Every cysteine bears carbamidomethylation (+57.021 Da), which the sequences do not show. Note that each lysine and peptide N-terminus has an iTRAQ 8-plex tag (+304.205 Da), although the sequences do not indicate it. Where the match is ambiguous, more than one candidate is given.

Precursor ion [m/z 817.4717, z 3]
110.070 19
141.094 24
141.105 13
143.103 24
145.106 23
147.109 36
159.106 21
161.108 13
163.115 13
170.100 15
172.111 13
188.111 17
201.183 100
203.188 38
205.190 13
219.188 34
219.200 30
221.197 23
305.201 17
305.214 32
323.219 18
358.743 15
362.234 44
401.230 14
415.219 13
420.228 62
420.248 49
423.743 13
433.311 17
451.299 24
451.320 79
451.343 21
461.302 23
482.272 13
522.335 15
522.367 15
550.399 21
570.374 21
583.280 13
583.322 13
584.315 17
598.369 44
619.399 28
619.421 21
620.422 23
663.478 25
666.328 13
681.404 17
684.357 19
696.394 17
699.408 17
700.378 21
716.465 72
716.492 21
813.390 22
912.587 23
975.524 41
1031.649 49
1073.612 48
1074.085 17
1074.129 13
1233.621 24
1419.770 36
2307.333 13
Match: DYTESSKPAAELVK
Estimated confidence: very likely, 90%
Modifications: only the fixed ones
Chemical formula: C88[13C]21H180N25[15N]3O34
Theoretical neutral mass: 2449.3832 Da
Share of listed intensity explained: 21%
Bonds covered: 7 of 13
Measured neutral mass: 2449.393 Da
Order not fixed by the main ion series: Y2-T3, S5-K7, P8-E11
Interpreted peaks: y1 (451.320), y7 (1031.649), b1 (420.248), b7 (1419.770), whole tag (305.214), y3 (663.478), b4 (813.390), y2 (550.399), b3 (684.357), y1-H2O (433.311)

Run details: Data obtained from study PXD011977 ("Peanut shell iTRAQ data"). Sample organism: Arachis hypogaea. Recorded for this sample: run type: fraction series; material: shell; extract: high-pH reversed-phase peptide fraction; itraq channels: mixed treatment conditions. The protease used was trypsin. Instrument: TripleTOF 5600.